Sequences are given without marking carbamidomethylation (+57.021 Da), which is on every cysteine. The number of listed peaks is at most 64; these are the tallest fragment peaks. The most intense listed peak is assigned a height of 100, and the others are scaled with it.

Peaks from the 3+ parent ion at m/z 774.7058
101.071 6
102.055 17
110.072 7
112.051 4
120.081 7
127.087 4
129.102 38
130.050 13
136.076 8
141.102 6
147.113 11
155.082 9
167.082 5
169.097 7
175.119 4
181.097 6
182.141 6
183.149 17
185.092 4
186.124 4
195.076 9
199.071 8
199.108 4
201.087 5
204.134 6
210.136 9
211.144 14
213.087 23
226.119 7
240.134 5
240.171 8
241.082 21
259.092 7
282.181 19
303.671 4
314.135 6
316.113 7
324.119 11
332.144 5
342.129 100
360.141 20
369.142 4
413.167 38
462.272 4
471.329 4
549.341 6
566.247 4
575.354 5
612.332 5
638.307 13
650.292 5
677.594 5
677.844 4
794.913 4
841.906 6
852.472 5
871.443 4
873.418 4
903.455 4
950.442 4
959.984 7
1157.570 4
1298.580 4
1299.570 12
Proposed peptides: unidentified
Neutral mass: 2321.096 Da

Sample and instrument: The sample was obtained from Homo sapiens. Sample conditions: material: cultured cells (cell line). Data were collected on Q Exactive HF.